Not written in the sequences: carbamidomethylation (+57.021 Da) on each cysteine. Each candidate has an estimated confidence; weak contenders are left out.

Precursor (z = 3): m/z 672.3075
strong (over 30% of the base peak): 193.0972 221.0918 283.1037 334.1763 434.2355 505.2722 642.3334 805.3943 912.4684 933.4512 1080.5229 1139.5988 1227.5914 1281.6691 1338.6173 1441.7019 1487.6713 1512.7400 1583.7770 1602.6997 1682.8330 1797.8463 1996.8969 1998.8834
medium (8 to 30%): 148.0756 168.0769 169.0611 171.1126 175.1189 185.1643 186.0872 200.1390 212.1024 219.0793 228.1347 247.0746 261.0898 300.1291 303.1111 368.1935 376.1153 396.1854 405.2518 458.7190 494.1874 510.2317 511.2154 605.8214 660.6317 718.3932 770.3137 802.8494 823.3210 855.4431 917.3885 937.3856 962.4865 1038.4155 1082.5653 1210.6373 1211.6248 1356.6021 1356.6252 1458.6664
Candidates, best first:
* QGNLDMEFFQYHASTAR, 0.99
Modified residues: none
Mass error: +0.2 ppm
Intensity explained: 50%
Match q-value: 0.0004
Protein match: Uncharacterized protein (NEMVEDRAFT_v1g243450, A7S7W7)
Protein positions: 418-434
Taxon: Nematostella vectensis
Observed mass: 2013.901 Da
Residues the ladder does not order: Q1-G2, S14-A16
Marked peaks: 168.0769: b2-H2O; 169.0611: b2-NH3; 175.1189: y1; 186.0872: b2; 200.1390: internal NL-CO; 219.0793: internal DM-CO; 228.1347: internal NL; 247.0746: internal DM; 261.0898: internal ME; 283.1037: b3-NH3; 300.1291: b3; 376.1153: internal DME; 396.1854: b4-NH3; 434.2355: y4; 458.7190: y8-NH3²⁺; 505.2722: y5; 510.2317: b5-H2O; 511.2154: b5-NH3; 642.3334: y6; 770.3137: b7-H2O; 805.3943: y7; 917.3885: b8-H2O; 933.4512: y8; 1080.5229: y9; 1227.5914: y10; 1338.6173: y11-H2O; 1356.6252: y11; 1487.6713: y12; 1602.6997: y13

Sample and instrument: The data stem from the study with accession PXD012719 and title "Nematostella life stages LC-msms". The sample is from Nematostella vectensis. Peptides were produced with trypsin as the protease. The instrument in this experiment was Q Exactive. Note that fragments of known charge are reported as if singly charged.